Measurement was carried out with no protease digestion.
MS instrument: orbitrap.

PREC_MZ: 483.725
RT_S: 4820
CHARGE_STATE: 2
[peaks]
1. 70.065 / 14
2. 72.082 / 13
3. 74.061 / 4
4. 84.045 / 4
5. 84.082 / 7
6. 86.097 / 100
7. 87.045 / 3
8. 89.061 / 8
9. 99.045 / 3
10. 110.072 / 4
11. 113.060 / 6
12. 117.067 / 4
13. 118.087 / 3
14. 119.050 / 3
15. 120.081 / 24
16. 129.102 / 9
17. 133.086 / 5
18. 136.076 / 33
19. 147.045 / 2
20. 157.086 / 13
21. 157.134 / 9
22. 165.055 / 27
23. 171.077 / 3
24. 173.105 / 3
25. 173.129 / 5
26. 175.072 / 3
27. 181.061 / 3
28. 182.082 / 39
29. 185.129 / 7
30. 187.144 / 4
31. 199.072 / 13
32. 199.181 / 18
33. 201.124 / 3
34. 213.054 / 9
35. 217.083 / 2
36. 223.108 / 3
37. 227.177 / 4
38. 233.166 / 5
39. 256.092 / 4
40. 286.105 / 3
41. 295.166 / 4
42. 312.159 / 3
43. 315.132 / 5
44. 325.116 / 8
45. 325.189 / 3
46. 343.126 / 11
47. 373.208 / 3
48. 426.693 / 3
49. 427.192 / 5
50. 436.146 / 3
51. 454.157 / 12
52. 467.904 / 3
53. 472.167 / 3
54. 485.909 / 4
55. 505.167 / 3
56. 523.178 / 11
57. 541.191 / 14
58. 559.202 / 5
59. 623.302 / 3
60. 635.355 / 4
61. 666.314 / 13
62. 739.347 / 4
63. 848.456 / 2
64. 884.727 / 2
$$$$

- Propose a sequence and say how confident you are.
  (-17.03)-QSGSESLLY
P(correct): 99%

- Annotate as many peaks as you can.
  a1 (84.045), immonium L/I (86.097), immonium Y (136.076), a2 (171.077), internal-SL-CO (173.129), b2-H2O (181.061), y1 (182.082), b2 (199.072), internal-LL-CO (199.181), internal-SL (201.124), internal-SE (217.083), internal-LL (227.177), b3 (256.092), y2 (295.166), a4 (315.132), b4-H2O (325.116), b4 (343.126), b5-H2O (454.157), b5 (472.167), b6-H2O (541.191), b6 (559.202)